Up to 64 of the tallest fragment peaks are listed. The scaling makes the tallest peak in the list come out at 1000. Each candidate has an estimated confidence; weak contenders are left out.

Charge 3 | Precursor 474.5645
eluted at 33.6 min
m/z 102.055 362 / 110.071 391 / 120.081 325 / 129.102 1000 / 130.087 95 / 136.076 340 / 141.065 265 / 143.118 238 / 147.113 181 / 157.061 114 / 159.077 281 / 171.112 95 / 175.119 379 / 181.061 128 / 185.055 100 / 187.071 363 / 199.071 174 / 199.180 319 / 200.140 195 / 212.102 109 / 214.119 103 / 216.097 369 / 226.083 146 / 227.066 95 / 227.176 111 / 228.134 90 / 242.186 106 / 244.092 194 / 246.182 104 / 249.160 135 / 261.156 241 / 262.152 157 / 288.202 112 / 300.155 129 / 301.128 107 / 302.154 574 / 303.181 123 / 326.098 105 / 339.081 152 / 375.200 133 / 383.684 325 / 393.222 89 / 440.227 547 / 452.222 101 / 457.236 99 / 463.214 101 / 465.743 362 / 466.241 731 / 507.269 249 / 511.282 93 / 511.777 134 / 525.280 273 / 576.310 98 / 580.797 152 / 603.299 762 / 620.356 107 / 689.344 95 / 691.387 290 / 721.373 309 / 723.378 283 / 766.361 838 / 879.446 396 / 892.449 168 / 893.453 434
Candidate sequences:
- NEEGIIYHYQR: very high
Chemical formula: C63H92N18O20
Calculated monoisotopic mass: 1420.6735 Da
Precursor mass error: -1.3 ppm
Intensity explained: 55%
Interpreted peaks: Imm-E 102.055, Imm-H 110.071, Imm-Y 136.076, GI-CO internal 143.118, EG-CO internal 159.077, GI internal 171.112, y1 175.119, EG internal 187.071, II-CO internal 199.180, a2 216.097, b2-H2O 226.083, b2-NH3 227.066, II internal 227.176, b2 244.092, EGI internal 300.155, YH internal 301.128, y4++ 302.154, y2 303.181, y5++ 383.684, y6++ 440.227, y3 466.241, y8++ 525.280, y9-H2O++ 580.797, y4 603.299, y5 766.361, y6 879.446

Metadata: Sample from Maribacter sp. MAR_2009_72. Sample details: strain: MAR_2009_72 (DSM 29384); material: cells; medium: HaHa_100V with 0.3 g/L casamino acids; treatment: galactose; dose: 2 g/L; time: harvest at OD600 0.25. The peptides come from proteins digested with trypsin. The mass spectrometer used was Q Exactive HF, with HCD as the fragmentation method.